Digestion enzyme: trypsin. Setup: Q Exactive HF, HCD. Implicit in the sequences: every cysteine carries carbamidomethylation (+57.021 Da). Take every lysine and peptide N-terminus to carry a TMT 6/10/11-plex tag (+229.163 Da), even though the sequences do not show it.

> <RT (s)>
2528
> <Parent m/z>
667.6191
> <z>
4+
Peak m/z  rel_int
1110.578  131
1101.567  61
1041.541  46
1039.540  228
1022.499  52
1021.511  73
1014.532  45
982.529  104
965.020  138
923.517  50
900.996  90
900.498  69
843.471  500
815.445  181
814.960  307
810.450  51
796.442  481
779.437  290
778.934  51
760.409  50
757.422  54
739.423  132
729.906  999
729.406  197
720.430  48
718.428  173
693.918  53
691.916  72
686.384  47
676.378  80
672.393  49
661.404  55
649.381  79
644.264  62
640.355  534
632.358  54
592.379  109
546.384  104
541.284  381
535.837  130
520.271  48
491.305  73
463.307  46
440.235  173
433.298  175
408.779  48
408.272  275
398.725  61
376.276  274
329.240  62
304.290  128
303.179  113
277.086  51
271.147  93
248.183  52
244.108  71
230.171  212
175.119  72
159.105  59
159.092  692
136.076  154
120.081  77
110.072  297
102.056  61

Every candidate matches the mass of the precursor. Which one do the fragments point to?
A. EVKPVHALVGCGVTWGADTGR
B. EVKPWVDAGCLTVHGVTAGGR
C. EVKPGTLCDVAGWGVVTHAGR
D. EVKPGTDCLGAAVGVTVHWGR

It's C: EVKPGTLCDVAGWGVVTHAGR.

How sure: 99%
What each peak is:
  729.906 b9++
  159.092 W immonium
  640.355 y6+
  843.471 b12++
  796.442 y8+
  541.284 y5+
  814.960 b11++
  110.072 H immonium
  779.437 b10++
  408.272 b3++
  1039.540 y10+
  230.171 tag ion
  440.235 y4+
  965.020 b14++
  739.423 y7+
  1110.578 y11+
  535.837 b6++
  303.179 y3+
  592.379 b7++
  982.529 y9+
  271.147 y5++
  175.119 y1+
  244.108 GW internal
  398.725 y8++
  102.056 E immonium
  672.393 b8++
  520.271 y10++